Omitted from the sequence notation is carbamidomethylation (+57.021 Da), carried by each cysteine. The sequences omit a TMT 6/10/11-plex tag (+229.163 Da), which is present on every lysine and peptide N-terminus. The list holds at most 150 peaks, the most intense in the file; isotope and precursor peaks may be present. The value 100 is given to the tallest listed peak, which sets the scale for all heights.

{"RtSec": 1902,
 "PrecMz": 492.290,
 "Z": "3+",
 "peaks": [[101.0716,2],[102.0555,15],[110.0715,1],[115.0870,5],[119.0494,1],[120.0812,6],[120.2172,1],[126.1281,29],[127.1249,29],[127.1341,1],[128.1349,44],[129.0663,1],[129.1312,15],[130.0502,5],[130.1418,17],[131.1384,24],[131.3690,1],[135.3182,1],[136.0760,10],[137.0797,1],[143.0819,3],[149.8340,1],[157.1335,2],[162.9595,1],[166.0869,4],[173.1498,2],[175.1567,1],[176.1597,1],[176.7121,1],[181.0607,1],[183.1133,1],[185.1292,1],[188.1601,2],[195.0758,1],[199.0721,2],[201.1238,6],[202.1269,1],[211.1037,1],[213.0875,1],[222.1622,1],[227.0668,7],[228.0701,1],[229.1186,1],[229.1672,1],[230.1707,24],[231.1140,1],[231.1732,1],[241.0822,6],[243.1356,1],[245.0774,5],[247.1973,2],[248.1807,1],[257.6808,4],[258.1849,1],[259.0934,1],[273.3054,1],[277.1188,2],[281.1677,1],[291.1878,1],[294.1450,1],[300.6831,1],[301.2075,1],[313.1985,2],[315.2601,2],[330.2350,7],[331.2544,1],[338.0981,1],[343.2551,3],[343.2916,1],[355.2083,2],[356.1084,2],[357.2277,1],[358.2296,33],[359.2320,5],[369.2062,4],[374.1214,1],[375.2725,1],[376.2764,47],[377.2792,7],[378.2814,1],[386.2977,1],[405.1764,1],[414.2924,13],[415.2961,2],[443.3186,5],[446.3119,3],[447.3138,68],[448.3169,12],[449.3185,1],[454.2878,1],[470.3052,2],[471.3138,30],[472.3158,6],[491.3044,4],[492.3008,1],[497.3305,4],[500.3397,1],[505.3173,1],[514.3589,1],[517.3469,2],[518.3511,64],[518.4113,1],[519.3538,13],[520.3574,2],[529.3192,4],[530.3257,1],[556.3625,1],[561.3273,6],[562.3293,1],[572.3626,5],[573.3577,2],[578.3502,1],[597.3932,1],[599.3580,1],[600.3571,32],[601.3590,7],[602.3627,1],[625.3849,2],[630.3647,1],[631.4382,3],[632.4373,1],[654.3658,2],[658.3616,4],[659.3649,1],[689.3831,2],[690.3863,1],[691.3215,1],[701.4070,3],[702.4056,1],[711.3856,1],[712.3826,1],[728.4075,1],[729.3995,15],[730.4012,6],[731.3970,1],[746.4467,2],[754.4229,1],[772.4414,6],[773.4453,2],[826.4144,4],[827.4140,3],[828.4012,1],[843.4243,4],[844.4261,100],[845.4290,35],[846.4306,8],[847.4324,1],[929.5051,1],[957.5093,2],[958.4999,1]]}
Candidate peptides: {"QLEEDIAAK": 0.99}
Modified residues: only the fixed ones | Formula: C59[13C]8H113N13[15N]2O21 | Monoisotopic mass: 1473.8445 Da | Backbone bonds with an ion: 8 of 8 | Organism: Homo sapiens | Neutral mass: 1473.848 Da | Order not shown by the fragments: none
Fragment assignments: imm Q at 101.0716, imm E at 102.0555, int AA-CO at 115.0870, tag reporter at 126.1281, tag reporter at 127.1249, tag reporter at 127.1341, tag reporter at 128.1349, tag reporter at 129.1312, tag reporter at 130.1418, tag reporter at 131.1384, int AA at 143.0819, int IA-CO at 157.1335, int IA at 185.1292, int DI-CO at 201.1238, int DI-CO isotope at 202.1269, int ED-H2O at 227.0668, int ED-H2O isotope at 228.0701, int DI at 229.1186, cleaved tag at 230.1707, cleaved tag isotope at 231.1732, int EE-H2O at 241.0822, int LE at 243.1356, int ED at 245.0774, int EE at 259.0934, a1 at 330.2350, int EED-H2O at 356.1084, b1 at 358.2296, b1 isotope at 359.2320, int EED at 374.1214, y1 at 376.2764, y1 isotope at 377.2792, y1 2nd isotope at 378.2814, a2 at 443.3186, y2 at 447.3138, y2 isotope at 448.3169, y2 2nd isotope at 449.3185, b2-NH3 at 454.2878, b2 at 471.3138, b2 isotope at 472.3158, y3-H2O at 500.3397, y3 at 518.3511, y3 isotope at 519.3538, y3 2nd isotope at 520.3574, a3 at 572.3626, b3 at 600.3571, b3 isotope at 601.3590, b3 2nd isotope at 602.3627, y4 at 631.4382, y4 isotope at 632.4373, a4 at 701.4070, a4 isotope at 702.4056, b4-H2O at 711.3856, b4-H2O isotope at 712.3826, b4 at 729.3995, b4 isotope at 730.4012, b5-H2O at 826.4144, b5-H2O isotope at 827.4140, b5 at 844.4261, b5 isotope at 845.4290, b5 2nd isotope at 846.4306, b5 3rd isotope at 847.4324, b6 at 957.5093

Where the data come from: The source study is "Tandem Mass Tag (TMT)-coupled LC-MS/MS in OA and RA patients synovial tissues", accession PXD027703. The sample was sourced from Homo sapiens. Recorded for this sample: run type: fraction series; material: synovial tissue; mixed groups: rheumatoid arthritis pools and osteoarthritis pools; extract: high pH reversed-phase peptide fraction. The digesting enzyme was trypsin. Measured on Q Exactive (HCD).